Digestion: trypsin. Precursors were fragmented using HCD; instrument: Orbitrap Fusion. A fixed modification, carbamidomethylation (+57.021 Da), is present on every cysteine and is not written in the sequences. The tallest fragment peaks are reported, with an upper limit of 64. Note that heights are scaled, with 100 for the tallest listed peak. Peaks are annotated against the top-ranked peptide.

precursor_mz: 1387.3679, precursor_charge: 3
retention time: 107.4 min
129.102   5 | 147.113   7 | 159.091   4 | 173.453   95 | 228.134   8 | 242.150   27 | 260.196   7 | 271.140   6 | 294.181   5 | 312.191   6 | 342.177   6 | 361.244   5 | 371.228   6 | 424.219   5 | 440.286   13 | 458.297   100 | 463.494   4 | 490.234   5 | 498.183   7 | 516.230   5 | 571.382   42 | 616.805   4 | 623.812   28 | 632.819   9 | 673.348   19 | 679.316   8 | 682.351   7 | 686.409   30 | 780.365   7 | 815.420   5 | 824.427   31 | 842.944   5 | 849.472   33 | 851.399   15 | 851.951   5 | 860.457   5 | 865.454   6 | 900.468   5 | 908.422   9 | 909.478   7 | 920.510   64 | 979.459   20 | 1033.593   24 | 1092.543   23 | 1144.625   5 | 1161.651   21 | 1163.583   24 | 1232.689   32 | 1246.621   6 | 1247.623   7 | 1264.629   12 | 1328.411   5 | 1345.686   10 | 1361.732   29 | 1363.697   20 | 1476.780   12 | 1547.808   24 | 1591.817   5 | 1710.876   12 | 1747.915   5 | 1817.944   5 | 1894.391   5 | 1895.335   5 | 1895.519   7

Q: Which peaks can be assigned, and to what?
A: 147.113 -> y1; 260.196 -> y2; 361.244 -> y3; 458.297 -> y4; 571.382 -> y5; 686.409 -> y6; 849.472 -> y7; 920.510 -> y8; 1033.593 -> y9; 1161.651 -> y10; 1232.689 -> y11; 1361.732 -> y12; 1547.808 -> y13; 1710.876 -> y14; 228.134 -> b2; 679.316 -> b6; 780.365 -> b7; 851.399 -> b8; 908.422 -> b9; 979.459 -> b10; 490.234 -> b10(2+); 1092.543 -> b11; 1163.583 -> b12; 1264.629 -> b13; 632.819 -> b13(2+); 1363.697 -> b14; 682.351 -> b14(2+); 1476.780 -> b15; 824.427 -> b17(2+); 1817.944 -> b19; 909.478 -> b19(2+); 129.102 -> y1-H2O; 440.286 -> y4-H2O; 1144.625 -> y10-NH3; 1246.621 -> b13-H2O; 623.812 -> b13-H2O(2+); 1345.686 -> b14-H2O; 673.348 -> b14-H2O(2+); 815.420 -> b17-H2O(2+); 865.454 -> b18-NH3(2+); 900.468 -> b19-H2O(2+); 242.150 -> internal-QI; 271.140 -> internal-NGV; 294.181 -> internal-LPT-H2O; 312.191 -> internal-LPT; 342.177 -> internal-NGVA; 159.091 -> immonium W; 1247.623 -> b13-H2O 13C

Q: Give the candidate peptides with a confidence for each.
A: INQDAHTAGALATVLNGVAVDTESTYWEAQIAYDLPTIK [very strong, 99%]

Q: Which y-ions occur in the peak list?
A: y1, y2, y3, y4, y5, y6, y7, y8, y9, y10, y11, y12, y13 and y14.

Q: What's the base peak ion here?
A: Peak m/z 458.297 -> y4: the last 4 residues (PTIK), charge 1+.

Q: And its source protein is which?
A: Outer membrane porin (SMUL_0926, A0AA86AMI0, Sulfurospirillum multivorans), residues 378 to 416.

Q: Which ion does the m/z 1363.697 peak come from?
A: m/z 1363.697 is b14: the first 14 residues (INQDAHTAGALATV), charge 1+.